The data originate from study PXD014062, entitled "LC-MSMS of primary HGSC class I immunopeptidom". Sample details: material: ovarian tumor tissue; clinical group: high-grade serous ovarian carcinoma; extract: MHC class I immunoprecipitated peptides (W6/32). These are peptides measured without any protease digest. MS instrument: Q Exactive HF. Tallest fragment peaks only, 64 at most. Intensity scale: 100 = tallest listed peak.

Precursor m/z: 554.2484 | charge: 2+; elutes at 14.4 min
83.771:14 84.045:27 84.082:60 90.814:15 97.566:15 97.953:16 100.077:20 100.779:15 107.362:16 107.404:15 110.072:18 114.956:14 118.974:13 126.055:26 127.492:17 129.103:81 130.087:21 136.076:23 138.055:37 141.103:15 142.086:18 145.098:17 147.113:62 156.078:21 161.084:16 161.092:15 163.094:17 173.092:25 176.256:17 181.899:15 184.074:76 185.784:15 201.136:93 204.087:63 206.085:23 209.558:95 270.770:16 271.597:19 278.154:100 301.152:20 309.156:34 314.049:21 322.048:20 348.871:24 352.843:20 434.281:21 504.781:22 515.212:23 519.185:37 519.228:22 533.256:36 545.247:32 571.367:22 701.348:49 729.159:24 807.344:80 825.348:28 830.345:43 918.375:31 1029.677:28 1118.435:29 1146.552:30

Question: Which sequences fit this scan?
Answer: ATQYNHDMK
Confidence: 98%
Also possible: none close

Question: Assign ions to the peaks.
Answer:
| m/z | ion |
|---|---|
| 84.05 | Imm-Q-17 |
| 84.08 | Imm-K-17 |
| 110.07 | Imm-H |
| 129.10 | y1-18 |
| 130.09 | y1-17 |
| 136.08 | Imm-Y |
| 145.10 | a2 |
| 147.11 | y1 |
| 173.09 | b2 |
| 278.15 | y2 |
| 301.15 | b3 |
| 545.25 | prec-18^2+ |
| 807.34 | y6 |
| 830.35 | b7 |
| 918.38 | y7-17 |

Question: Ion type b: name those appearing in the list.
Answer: b2, b3 and b7.